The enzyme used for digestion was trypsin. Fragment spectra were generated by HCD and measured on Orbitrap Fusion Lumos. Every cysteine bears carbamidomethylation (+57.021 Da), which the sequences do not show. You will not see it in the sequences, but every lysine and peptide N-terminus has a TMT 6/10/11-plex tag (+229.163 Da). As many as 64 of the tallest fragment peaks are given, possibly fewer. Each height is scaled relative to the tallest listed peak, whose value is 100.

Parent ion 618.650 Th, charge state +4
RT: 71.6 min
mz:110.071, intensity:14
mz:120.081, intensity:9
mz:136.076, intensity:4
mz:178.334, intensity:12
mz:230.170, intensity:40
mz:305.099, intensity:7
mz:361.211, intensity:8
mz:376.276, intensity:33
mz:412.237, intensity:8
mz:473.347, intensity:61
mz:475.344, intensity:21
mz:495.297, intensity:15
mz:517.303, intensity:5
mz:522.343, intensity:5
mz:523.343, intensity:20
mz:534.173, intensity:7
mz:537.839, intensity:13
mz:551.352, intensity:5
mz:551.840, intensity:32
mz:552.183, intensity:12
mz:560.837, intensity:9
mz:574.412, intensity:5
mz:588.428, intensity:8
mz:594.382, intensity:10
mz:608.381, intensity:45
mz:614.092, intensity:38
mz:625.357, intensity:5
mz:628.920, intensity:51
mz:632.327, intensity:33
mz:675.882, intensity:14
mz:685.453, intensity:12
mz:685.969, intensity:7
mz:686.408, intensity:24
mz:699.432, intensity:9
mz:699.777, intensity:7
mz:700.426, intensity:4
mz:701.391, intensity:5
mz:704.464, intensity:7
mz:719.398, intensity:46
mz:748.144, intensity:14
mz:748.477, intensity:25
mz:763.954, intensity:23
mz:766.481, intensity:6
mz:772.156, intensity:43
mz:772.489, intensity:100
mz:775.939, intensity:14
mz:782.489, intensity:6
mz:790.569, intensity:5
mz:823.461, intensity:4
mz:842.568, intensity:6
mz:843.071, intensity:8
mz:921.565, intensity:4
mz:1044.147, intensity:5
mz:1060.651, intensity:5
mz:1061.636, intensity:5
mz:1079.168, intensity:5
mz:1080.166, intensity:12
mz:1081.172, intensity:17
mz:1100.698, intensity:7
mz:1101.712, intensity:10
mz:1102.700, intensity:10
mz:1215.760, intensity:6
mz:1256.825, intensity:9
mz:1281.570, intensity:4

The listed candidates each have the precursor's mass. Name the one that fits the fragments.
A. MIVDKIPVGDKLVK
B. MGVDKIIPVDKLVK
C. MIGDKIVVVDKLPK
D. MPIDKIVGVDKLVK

Choose B, MGVDKIIPVDKLVK.

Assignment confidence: 0.99
Peak labels:
whole tag	230.170
b1	361.211
y1	376.276
y4++	473.347
y2	475.344
b5++	495.297
b3	517.303
y5-NH3++	522.343
b6++	551.840
y3	588.428
b7++	608.381
y10+++	614.092
y7++	628.920
b4	632.327
y13+++	704.464
b10++	763.954
b7	1215.760
y7	1256.825